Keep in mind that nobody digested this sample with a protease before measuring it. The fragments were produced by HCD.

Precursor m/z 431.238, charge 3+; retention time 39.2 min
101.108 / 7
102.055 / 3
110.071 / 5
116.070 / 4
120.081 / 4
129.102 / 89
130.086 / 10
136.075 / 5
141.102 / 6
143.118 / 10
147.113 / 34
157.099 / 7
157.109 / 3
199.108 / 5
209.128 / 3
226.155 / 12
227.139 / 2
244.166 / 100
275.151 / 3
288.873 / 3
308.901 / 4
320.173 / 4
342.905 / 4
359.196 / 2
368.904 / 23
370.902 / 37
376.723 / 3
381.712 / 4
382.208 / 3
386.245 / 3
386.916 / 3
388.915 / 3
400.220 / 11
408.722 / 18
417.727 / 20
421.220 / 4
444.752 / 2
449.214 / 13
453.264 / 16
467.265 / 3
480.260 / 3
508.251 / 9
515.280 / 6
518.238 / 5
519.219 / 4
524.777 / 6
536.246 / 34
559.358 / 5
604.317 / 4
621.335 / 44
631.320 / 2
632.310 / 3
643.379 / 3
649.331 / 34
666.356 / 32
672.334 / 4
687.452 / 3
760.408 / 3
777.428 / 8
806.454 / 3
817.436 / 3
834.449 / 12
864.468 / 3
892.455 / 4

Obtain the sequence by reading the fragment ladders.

The neutral mass of the precursor (m/z 431.238, 3+) is 1290.692 Da.

Here is the y series, read from the C-terminus and starting from water plus a proton (19.018):
y1 147.113: +128.095 = K
y2 244.166: +97.053 = P
y3 359.196: +115.030 = D
y? 515.280: +156.084 = a gap that may be R, or G + V (this step gives no order)
y? 643.379: +128.099 = K
How far from the last y ion to MH+? 648.32 = a stretch of undetermined residues

The b series goes from the N-terminus, and its starting value is a proton (1.007):
b2 320.173: +319.166 = a gap that may be R + Y (this step gives no order)
b3 449.214: +129.041 = E
b4 536.246: +87.032 = S
b5 649.331: +113.085 = L/I
b6 777.428: +128.097 = K
b7 834.449: +57.021 = G

The complement of y 359.196 lies 99.06 from b 834.449: V

From these steps alone: [gap 319.166]ESLKGVDPK. Mass does not tell L from I, so L stands for either.

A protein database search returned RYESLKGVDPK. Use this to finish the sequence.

RY accounts for the 319.166 gap (calc. 319.164).
Total: 1290.693 Da calculated, 1290.692 Da from the precursor.

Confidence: firm, 99%
Ions assigned: 147.11 is y1 | 244.17 is y2 | 359.20 is y3 | 515.28 is y5 | 643.38 is y6 | 320.17 is b2 | 449.21 is b3 | 536.25 is b4 | 649.33 is b5 | 777.43 is b6 | 834.45 is b7 | 417.73 is b7(2+) | 467.27 is b8(2+) | 524.78 is b9(2+) | 129.10 is y1-H2O | 130.09 is y1-NH3 | 226.16 is y2-H2O | 227.14 is y2-NH3 | 518.24 is b4-H2O | 519.22 is b4-NH3 | 631.32 is b5-H2O | 632.31 is b5-NH3 | 760.41 is b6-NH3 | 408.72 is b7-H2O(2+) | 421.22 is a3 | 508.25 is a4 | 621.34 is a5 | 806.45 is a7 | 157.10 is internal GV | 400.22 is internal KGVD | 101.11 is imm K | 102.06 is imm E | 136.08 is imm Y